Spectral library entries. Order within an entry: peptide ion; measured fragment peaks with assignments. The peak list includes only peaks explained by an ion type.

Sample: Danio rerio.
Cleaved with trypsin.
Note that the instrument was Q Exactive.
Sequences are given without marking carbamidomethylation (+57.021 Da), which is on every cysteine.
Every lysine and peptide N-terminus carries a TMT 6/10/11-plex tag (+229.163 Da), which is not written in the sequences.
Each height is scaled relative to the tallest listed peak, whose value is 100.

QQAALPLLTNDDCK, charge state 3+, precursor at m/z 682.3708
230.170 54 (whole tag), 330.233 15 (a(1)), 358.230 18 (b(1)), 376.275 27 (y(1)), 486.287 17 (b(2)),
536.306 19 (y(2)), 628.362 100 (b(4)), 651.334 21 (y(3)), 741.446 70 (b(5))
ID confidence: secure

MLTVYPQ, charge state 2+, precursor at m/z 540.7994
136.076 40 (Y immonium), 147.077 66 (y(1)), 227.103 10 (y(2)-NH3), 230.170 31 (whole tag), 244.129 93 (y(2)),
333.217 16 (a(1)), 361.211 43 (b(1)), 446.300 10 (a(2)), 474.296 43 (b(2)), 547.349 10 (a(3)),
557.331 34 (b(3)-H2O), 575.343 100 (b(3)), 646.416 18 (a(4)), 656.404 12 (b(4)-H2O), 674.412 28 (b(4))
ID confidence: secure

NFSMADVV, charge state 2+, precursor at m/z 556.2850
120.081 26 (F immonium), 230.171 88 (whole tag), 344.214 62 (b(1)), 463.288 18 (a(2)), 491.283 31 (b(2)),
560.303 21 (b(3)-H2O), 578.315 100 (b(3)), 681.359 26 (a(4)), 709.358 45 (b(4)), 895.418 93 (b(6))
ID confidence: secure